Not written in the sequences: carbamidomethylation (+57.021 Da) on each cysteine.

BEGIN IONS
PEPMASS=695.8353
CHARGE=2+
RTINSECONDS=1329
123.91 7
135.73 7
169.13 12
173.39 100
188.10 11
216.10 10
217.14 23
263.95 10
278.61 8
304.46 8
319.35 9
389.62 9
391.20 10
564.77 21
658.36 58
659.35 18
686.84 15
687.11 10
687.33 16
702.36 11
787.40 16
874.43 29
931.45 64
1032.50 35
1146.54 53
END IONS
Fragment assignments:
188.10 → int. NT-CO
216.10 → int. NT
217.14 → a2
391.20 → y3
564.77 → y11-H2O²⁺
658.36 → y6
686.84 → p-H2O²⁺
687.33 → p-NH3²⁺
787.40 → y7
874.43 → y8
931.45 → y9
1032.50 → y10
1146.54 → y11
Call: LMNTGSEPVASER [99%]
Modified residues: none
Protein: Glycerol kinase (glpK2, A0A0D8FQZ6)
Residues: 270-282
Observed mass: 1389.656 Da

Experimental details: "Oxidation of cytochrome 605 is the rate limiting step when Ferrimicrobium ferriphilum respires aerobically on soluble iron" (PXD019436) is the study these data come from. The material is from Ferrimicrobium acidiphilum DSM 19497. Protein cleavage by trypsin. Measured on Orbitrap Fusion (HCD).